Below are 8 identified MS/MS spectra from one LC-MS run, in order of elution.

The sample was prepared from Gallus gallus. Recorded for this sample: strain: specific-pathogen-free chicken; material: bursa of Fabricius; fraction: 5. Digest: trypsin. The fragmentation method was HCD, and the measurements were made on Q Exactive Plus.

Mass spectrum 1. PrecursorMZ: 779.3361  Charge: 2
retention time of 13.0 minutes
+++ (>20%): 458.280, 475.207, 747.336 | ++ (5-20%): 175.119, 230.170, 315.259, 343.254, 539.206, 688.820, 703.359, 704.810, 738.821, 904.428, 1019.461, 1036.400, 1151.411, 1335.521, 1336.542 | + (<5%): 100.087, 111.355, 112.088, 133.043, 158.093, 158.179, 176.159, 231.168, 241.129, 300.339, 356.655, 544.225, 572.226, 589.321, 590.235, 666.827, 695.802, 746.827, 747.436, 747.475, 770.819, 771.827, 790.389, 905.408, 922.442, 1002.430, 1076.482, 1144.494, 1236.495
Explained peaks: 175.119 -> y1 +R; 539.206 -> y4 +GC(+57.02)M(+15.99); 343.254 -> b1 +(+229.16)-I; 458.280 -> b2 +D; 589.321 -> b3 +M; 703.359 -> b4 +N; 790.389 -> b5 +S; 904.428 -> b6 +N; 1019.461 -> b7 +N(+0.98); 1076.482 -> b8 +G; 1236.495 -> b9 +C(+57.02); 158.093 -> y1-NH3; 475.207 -> y4-CH4SO; 590.235 -> y5-CH4SO; 1151.411 -> y10-CH4SO; 1002.430 -> b7-NH3; 315.259 -> a1; 747.336 -> parent-CH4SO 2+; 770.819 -> parent-NH3 2+; 112.088 -> imm. R-NH3; 133.043 -> imm. C(cam); 230.170 -> intact tag
Top hit: (+229.16)-IDMNSNN(+0.98)GC(+57.02)M(+15.99)R [very strong, 98%]
Formula: C56[13C]4H101N18[15N]O23S3 | Calculated mass: 1556.6584 Da | Error: -0.5 ppm | Backbone bonds with an ion: 10 of 10 | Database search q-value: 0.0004

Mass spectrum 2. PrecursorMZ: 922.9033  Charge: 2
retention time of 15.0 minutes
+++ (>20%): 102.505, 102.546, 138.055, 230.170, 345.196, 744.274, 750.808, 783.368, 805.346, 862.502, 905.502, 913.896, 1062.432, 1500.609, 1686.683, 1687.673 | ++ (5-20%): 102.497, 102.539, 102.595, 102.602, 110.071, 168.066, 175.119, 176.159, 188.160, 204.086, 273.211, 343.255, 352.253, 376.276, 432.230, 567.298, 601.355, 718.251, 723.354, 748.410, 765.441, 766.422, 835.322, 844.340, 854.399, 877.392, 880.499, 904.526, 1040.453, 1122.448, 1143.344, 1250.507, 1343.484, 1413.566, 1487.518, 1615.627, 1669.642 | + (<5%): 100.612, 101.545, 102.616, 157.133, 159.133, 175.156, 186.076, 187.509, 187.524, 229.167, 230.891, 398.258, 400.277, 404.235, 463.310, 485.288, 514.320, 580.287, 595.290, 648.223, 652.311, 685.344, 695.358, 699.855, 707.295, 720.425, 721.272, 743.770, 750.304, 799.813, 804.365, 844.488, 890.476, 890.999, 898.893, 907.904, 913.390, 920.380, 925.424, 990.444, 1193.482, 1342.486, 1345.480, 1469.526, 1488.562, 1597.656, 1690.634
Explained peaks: 376.276 -> y1 +K(+229.16); 463.310 -> y2 +S; 783.368 -> y4 +C(+57.02)C(+57.02); 920.380 -> y5 +D(+21.98); 1122.448 -> y7 +MA; 1193.482 -> y8 +A; 1250.507 -> y9 +G; 1413.566 -> y10 +Y; 707.295 -> y10 2+; 1500.609 -> y11 +S; 750.808 -> y11 2+; 345.196 -> b1 +(+229.16)-D; 432.230 -> b2 +S; 595.290 -> b3 +Y; 652.311 -> b4 +G; 723.354 -> b5 +A; 854.399 -> b6 +M; 925.424 -> b7 +A; 1062.432 -> b8 +D(+21.98); 1469.526 -> b11 +C(+57.02)C(+57.02)S; 404.235 -> a2; 567.298 -> a3; 695.358 -> a5; 913.896 -> parent-H2O 2+; 230.170 -> intact tag
Top hit: (+229.16)-DSYGAMADC(+57.02)C(+57.02)SK(+229.16) plus a sodium ion in place of a proton (+21.982 Da), site not determined [strong, 90%]

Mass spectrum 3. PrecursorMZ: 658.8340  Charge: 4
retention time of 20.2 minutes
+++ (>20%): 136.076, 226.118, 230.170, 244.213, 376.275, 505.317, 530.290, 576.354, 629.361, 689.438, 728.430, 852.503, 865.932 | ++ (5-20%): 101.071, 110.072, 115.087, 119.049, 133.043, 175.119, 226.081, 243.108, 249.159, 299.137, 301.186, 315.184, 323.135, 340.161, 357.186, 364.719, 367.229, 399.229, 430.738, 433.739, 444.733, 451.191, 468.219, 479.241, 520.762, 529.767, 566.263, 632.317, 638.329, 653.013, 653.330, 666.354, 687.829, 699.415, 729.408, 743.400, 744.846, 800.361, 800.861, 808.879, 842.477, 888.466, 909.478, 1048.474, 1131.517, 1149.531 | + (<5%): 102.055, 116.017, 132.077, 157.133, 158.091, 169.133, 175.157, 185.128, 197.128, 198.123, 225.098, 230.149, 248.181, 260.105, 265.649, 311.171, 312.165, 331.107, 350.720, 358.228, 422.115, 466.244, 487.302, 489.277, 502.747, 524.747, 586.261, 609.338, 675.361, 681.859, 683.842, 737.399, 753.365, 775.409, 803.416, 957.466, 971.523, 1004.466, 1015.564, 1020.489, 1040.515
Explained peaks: 376.275 -> y1 +K(+229.16); 505.317 -> y2 +E; 576.354 -> y3 +A; 689.438 -> y4 +L; 852.503 -> y5 +Y; 1015.564 -> y6 +Y; 367.229 -> b1 +(+229.16)-H; 530.290 -> b2 +Y; 265.649 -> b2 2+; 629.361 -> b3 +V; 315.184 -> b3 2+; 728.430 -> b4 +V; 364.719 -> b4 2+; 888.466 -> b5 +C(+57.02); 444.733 -> b5 2+; 524.747 -> b6 2+ +C(+57.02); 1149.531 -> b7 +T; 687.829 -> b9 2+ +PQ; 744.846 -> b10 2+ +N; 808.879 -> b11 2+ +Q; 487.302 -> y2-H2O; 1131.517 -> b7-H2O; 566.263 -> b7-H2O 2+; 800.361 -> b11-NH3 2+; 157.133 -> int. LA-CO; 185.128 -> int. LA; 198.123 -> int. PQ-CO; 226.118 -> int. PQ; 243.108 -> int. QN; 260.105 -> int. VC(+57.02); 340.161 -> int. PQN; 422.115 -> int. C(+57.02)C(+57.02)T; 468.219 -> int. PQNQ; 101.071 -> imm. Q; 102.055 -> imm. E; 110.072 -> imm. H; 133.043 -> imm. C(cam); 136.076 -> imm. Y; 230.170 -> intact tag; 800.861 -> b11-NH3 2+ iso1
Top hit: (+229.16)-HYVVC(+57.02)C(+57.02)TPQNQYYLAEK(+229.16) as its M+1 isotope [very strong, 99%]
Formula: C112[13C]8H181N27[15N]2O33S2 | Calculated mass: 2630.3027 Da | Backbone bonds with an ion: 15 of 16 | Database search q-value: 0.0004

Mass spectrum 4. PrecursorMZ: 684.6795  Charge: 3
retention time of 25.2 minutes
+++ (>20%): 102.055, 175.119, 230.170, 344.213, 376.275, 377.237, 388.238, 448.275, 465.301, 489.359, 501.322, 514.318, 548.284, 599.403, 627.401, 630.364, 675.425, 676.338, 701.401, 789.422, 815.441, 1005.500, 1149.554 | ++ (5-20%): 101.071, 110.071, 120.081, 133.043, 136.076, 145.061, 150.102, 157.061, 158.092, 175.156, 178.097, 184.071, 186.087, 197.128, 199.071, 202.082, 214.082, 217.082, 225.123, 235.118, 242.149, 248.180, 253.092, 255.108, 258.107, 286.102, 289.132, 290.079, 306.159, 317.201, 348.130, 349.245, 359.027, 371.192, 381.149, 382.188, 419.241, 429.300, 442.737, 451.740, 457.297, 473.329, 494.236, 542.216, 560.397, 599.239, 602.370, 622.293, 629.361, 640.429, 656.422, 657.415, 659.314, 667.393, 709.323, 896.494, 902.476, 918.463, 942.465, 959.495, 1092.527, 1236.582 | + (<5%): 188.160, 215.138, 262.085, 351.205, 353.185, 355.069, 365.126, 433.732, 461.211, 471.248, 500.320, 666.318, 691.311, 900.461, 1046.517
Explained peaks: 175.119 -> y1 +R; 306.159 -> y2 +M; 419.241 -> y3 +I; 548.284 -> y4 +E; 676.338 -> y5 +Q; 789.422 -> y6 +L; 918.463 -> y7 +E; 1005.500 -> y8 +S; 1092.527 -> y9 +S; 1149.554 -> y10 +G; 1236.582 -> y11 +S; 317.201 -> b1 +(+229.16)-S; 388.238 -> b2 +A; 501.322 -> b3 +L; 630.364 -> b4 +E; 701.401 -> b5 +A; 815.441 -> b6 +N; 902.476 -> b7 +S; 959.495 -> b8 +G; 1046.517 -> b9 +S; 158.092 -> y1-NH3; 289.132 -> y2-NH3; 659.314 -> y5-NH3; 900.461 -> y7-H2O; 942.465 -> b8-NH3; 473.329 -> a3; 602.370 -> a4; 371.192 -> int. ELQ; 101.071 -> imm. Q; 102.055 -> imm. E; 230.170 -> intact tag
Top hit: (+229.16)-SALEANSGSSELQEIMR as its M+1 isotope [very strong, 99%]
Formula: C81[13C]4H144N23[15N]O32S | Calculated mass: 2050.0204 Da | Backbone bonds with an ion: 16 of 16 | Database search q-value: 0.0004

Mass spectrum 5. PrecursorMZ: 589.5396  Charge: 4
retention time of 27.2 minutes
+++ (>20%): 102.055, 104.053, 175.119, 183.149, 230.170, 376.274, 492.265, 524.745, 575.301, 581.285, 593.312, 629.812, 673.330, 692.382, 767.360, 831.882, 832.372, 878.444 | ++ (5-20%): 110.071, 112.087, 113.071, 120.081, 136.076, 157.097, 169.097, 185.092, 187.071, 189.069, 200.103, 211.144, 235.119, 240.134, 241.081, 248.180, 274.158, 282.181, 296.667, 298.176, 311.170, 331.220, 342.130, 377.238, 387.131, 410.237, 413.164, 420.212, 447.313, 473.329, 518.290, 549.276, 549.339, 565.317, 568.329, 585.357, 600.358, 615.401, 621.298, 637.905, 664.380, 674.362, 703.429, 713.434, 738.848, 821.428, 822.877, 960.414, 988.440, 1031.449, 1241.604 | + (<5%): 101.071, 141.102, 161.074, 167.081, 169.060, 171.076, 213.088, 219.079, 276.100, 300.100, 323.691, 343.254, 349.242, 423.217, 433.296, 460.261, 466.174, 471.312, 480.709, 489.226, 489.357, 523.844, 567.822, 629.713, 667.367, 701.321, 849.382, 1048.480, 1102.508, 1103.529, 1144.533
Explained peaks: 175.119 -> y1 +R; 331.220 -> y2 +R; 460.261 -> y3 +E; 849.382 -> y6 +MEE; 489.226 -> y7 2+ +Q; 1048.480 -> y8 +A; 524.745 -> y8 2+; 581.285 -> y9 2+ +L; 629.812 -> y10 2+ +P; 420.212 -> y10 3+; 673.330 -> y11 2+ +S; 738.848 -> y12 2+ +M; 767.360 -> y13 2+ +G; 831.882 -> y14 2+ +E; 377.238 -> b1 +(+229.16)-F; 492.265 -> b2 +D; 593.312 -> b3 +T; 692.382 -> b4 +V; 821.428 -> b5 +E; 878.444 -> b6 +G; 701.321 -> y5-NH3; 960.414 -> y7-NH3; 480.709 -> y7-NH3 2+; 1031.449 -> y8-NH3; 1144.533 -> y9-NH3; 621.298 -> y10-NH3 2+; 822.877 -> y14-H2O 2+; 575.301 -> b3-H2O; 349.242 -> a1; 565.317 -> a3; 157.097 -> int. SP-CO; 161.074 -> int. GM-CO; 167.081 -> int. SP-H2O; 169.060 -> int. EG-H2O; 183.149 -> int. PL-CO; 185.092 -> int. SP; 187.071 -> int. EG; 189.069 -> int. GM; 200.103 -> int. AQ; 211.144 -> int. PL; 219.079 -> int. MS; 276.100 -> int. GMS; 282.181 -> int. PLA; 298.176 -> int. SPL; 410.237 -> int. PLAQ; 101.071 -> imm. Q; 102.055 -> imm. E; 104.053 -> imm. M; 112.087 -> imm. R-NH3; 120.081 -> imm. F; 230.170 -> intact tag
Top hit: (+229.16)-FDTVEGMSPLAQMEEERR as its M+1 isotope [very strong, 99%]
Formula: C96[13C]4H161N26[15N]O34S2 | Calculated mass: 2353.1245 Da | Backbone bonds with an ion: 15 of 17 | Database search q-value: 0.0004

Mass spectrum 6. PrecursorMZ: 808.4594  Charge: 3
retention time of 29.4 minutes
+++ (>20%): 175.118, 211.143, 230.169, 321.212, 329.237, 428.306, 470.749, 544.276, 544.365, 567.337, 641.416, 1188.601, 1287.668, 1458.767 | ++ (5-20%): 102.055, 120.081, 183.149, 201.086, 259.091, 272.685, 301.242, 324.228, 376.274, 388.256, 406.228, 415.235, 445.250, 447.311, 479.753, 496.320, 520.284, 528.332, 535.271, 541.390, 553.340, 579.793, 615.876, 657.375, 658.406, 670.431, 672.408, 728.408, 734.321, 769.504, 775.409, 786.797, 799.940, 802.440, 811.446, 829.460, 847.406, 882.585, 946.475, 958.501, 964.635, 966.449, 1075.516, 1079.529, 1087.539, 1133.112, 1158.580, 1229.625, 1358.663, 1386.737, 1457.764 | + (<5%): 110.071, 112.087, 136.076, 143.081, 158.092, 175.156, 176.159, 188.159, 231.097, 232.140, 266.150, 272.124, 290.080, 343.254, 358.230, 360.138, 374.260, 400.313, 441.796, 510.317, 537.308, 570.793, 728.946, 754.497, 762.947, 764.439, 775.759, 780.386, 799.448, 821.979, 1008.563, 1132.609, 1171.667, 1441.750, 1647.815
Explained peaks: 376.274 -> y1 +K(+229.16); 447.311 -> y2 +A; 544.365 -> y3 +P; 272.685 -> y3 2+; 641.416 -> y4 +P; 321.212 -> y4 2+; 754.497 -> y5 +L; 964.635 -> y7 +PL; 358.230 -> b1 +(+229.16)-Q; 528.332 -> b3 +GI; 657.375 -> b4 +E; 728.408 -> b5 +A; 829.460 -> b6 +T; 958.501 -> b7 +E; 1087.539 -> b8 +E; 1158.580 -> b9 +A; 1229.625 -> b10 +A; 1358.663 -> b11 +E; 510.317 -> b3-H2O; 811.446 -> b6-H2O; 266.150 -> int. PPA; 272.124 -> int. EAA; 324.228 -> int. PLL; 360.138 -> int. TEE; 102.055 -> imm. E; 230.169 -> intact tag
Top hit: (+229.16)-QGIEATEEAAEVPLLPPAK(+229.16) as its M+2 isotope [very strong, 99%]
Formula: C103[13C]8H183N23[15N]2O34 | Calculated mass: 2420.3568 Da | Backbone bonds with an ion: 16 of 18 | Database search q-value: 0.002

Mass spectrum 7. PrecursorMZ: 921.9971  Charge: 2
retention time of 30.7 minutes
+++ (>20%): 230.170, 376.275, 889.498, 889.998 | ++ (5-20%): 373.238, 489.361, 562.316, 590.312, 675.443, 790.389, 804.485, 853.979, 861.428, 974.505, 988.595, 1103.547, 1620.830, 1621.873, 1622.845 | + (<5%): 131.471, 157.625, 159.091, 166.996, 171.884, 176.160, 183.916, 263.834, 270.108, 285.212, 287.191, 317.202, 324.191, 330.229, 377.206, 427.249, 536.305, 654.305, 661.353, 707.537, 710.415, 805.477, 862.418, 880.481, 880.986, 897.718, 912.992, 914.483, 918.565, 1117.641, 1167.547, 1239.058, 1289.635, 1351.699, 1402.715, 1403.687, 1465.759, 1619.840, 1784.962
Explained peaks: 376.275 -> y1 +K(+229.16); 489.361 -> y2 +L; 675.443 -> y3 +W; 804.485 -> y4 +E; 988.595 -> y6 +AI; 1117.641 -> y7 +E; 377.206 -> b1 +(+229.16)-M(+15.99); 654.305 -> b3 +NY; 1167.547 -> b8; 427.249 -> b2-CH4SO; 590.312 -> b3-CH4SO; 661.353 -> b4-CH4SO; 790.389 -> b5-CH4SO; 861.428 -> b6-CH4SO; 1289.635 -> b9-CH4SO; 1402.715 -> b10-CH4SO; 889.498 -> parent-CH4SO 2+; 912.992 -> parent-NH3 2+; 159.091 -> imm. W; 230.170 -> intact tag; 889.998 -> parent-CH4SO 2+ iso1
Top hit: (+229.16)-M(+15.99)NYAEAIEWLK(+229.16) as its M+1 isotope [very strong, 99%]
Formula: C79[13C]8H134N16[15N]2O23S | Calculated mass: 1840.9799 Da | Backbone bonds with an ion: 8 of 10 | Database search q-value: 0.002

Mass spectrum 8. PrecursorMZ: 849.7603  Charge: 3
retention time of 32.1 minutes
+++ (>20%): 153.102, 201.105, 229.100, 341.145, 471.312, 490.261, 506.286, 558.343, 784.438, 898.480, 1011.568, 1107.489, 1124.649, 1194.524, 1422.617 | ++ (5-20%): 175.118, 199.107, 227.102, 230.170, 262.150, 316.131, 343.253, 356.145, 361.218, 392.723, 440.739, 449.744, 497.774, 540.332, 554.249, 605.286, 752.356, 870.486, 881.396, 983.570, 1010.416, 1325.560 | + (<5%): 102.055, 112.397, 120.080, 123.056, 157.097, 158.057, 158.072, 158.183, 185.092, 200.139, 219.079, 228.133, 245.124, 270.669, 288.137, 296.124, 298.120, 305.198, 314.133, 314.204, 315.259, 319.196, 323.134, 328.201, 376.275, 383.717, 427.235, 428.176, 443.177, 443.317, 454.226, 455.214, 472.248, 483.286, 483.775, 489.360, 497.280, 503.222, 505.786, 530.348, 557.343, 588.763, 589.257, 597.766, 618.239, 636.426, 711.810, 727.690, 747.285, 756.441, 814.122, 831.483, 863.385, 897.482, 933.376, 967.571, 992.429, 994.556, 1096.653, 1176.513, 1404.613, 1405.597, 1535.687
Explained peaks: 175.118 -> y1 +R; 262.150 -> y2 +S; 361.218 -> y3 +V; 490.261 -> y4 +E; 605.286 -> y5 +D; 752.356 -> y6 +F; 881.396 -> y7 +E; 1107.489 -> y9 +PE; 554.249 -> y9 2+; 1194.524 -> y10 +S; 597.766 -> y10 2+; 1325.560 -> y11 +M; 1422.617 -> y12 +P; 711.810 -> y12 2+; 1535.687 -> y13 +L; 343.253 -> b1 +(+229.16)-L; 471.312 -> b2 +Q; 558.343 -> b3 +S; 784.438 -> b5 +PE; 898.480 -> b6 +N; 1011.568 -> b7 +L; 1124.649 -> b8 +L; 245.124 -> y2-NH3; 472.248 -> y4-H2O; 863.385 -> y7-H2O; 992.429 -> y8-H2O; 1176.513 -> y10-H2O; 588.763 -> y10-H2O 2+; 589.257 -> y10-NH3 2+; 1404.613 -> y12-H2O; 1405.597 -> y12-NH3; 540.332 -> b3-H2O; 315.259 -> a1; 443.317 -> a2; 530.348 -> a3; 756.441 -> a5; 870.486 -> a6; 983.570 -> a7; 1096.653 -> a8; 157.097 -> int. SP-CO; 185.092 -> int. SP; 199.107 -> int. PE-CO; 200.139 -> int. NL-CO; 201.105 -> int. PM-CO; 219.079 -> int. MS; 227.102 -> int. PE; 228.133 -> int. NL; 229.100 -> int. PM; 296.124 -> int. SPE-H2O; 298.120 -> int. PMS-H2O; 314.133 -> int. SPE; 316.131 -> int. PMS; 323.134 -> int. PEN-H2O; 341.145 -> int. PEN; 356.145 -> int. PEE; 428.176 -> int. SPEN; 443.177 -> int. SPEE; 454.226 -> int. PENL; 618.239 -> int. PEEFD; 747.285 -> int. PEEFDE; 102.055 -> imm. E; 120.080 -> imm. F; 230.170 -> intact tag
Top hit: (+229.16)-LQSPENLLPMSPEEFDEVSR as its M+1 isotope [very strong, 99%]
Formula: C108[13C]4H177N26[15N]O38S | Calculated mass: 2545.2573 Da | Backbone bonds with an ion: 17 of 19 | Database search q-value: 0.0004